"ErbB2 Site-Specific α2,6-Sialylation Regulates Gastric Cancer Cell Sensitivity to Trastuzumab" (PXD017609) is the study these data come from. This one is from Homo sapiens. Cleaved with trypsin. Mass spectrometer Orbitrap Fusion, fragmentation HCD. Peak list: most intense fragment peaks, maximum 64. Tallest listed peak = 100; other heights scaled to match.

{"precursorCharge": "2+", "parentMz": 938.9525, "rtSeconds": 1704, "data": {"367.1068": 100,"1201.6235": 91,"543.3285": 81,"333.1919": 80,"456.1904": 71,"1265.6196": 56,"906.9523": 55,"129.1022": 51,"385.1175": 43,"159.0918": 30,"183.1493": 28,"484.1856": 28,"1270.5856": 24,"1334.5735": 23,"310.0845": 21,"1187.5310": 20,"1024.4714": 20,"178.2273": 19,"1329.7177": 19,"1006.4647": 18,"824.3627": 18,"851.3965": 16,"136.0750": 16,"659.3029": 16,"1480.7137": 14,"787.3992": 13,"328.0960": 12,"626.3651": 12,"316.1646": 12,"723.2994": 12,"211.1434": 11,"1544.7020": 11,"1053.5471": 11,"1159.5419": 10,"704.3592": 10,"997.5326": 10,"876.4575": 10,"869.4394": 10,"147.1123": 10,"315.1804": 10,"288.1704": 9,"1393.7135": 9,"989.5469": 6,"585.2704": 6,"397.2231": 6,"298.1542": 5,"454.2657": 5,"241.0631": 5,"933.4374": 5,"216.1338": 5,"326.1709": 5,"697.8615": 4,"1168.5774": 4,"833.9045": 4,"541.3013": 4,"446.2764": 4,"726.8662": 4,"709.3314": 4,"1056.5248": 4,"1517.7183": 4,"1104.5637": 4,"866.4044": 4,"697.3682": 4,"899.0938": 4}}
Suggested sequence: C[Pyro-carbamidomethyl]PSGVKPDLSYM[Oxidation]PIWK, probability 0.75; else none of these, probability 0.25
Ions assigned: y1-H2O 129.10; immonium Y 136.08; y1 147.11; immonium W 159.09; internal-PI-CO 183.15; internal-PI 211.14; b2 241.06; b3-H2O 310.08; y2-H2O 315.18; y2-NH3 316.16; internal-PDL 326.17; b3 328.10; y2 333.19; b4-H2O 367.11; b4 385.12; internal-PIW 397.22; y3 446.28; internal-KPDL 454.27; a5 456.19; b5 484.19; y4 543.33; b11-H2O²⁺ 585.27; y5-CH4SO 626.37; y11²⁺ 697.37; b7 709.33; internal-PDLSYM[Oxidation] 723.30; b8 824.36; y7-CH4SO 876.46; p-CH4SO²⁺ 906.95; y8-CH4SO 989.55; b10-H2O 1006.46; b10 1024.47; y8 1053.55; a11 1159.54; y9 1168.58; b11 1187.53; y10-CH4SO 1201.62; y10 1265.62; y11-CH4SO 1329.72; b12 1334.57; y11 1393.71; b14-CH4SO 1480.71; b14 1544.70